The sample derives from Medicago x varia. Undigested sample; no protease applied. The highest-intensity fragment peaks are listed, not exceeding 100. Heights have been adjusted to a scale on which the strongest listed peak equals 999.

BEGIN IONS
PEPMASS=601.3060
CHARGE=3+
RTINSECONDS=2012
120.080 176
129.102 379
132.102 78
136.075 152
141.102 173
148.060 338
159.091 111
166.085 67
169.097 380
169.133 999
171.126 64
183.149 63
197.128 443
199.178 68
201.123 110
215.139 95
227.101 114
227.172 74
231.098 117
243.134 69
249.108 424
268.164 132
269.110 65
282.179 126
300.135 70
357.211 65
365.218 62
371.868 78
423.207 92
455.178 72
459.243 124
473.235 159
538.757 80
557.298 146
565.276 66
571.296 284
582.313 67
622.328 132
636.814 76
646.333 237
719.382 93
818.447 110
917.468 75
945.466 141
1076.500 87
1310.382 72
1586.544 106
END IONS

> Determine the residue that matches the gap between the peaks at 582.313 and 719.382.
The interval measures 137.069 and matches histidine (H), residue mass 137.059.

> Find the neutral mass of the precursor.
1800.896 Da. Working: subtract the proton mass 1.00728 from the m/z, then multiply by 3.

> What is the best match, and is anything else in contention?
PVASGGIHVWHMPALTE
Estimated confidence: 98%

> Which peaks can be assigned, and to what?
y1 +E: 148.060
y2 +T: 249.108
b2 +PV: 197.128
b3 +A: 268.164
b7: 582.313
b8 +H: 719.382
b9 +V: 818.447
b11 2+ +WH: 571.296
b12 2+ +M: 636.814
y2-H2O: 231.098
a2: 169.133
PA-CO internal: 141.102
PA internal: 169.097
LT internal: 215.139
PAL internal: 282.179
MPA internal: 300.135
imm(W): 159.091

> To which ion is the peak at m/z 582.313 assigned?
You are looking at b7 at m/z 582.313, which corresponds to the first 7 residues (PVASGGI), charge 1+.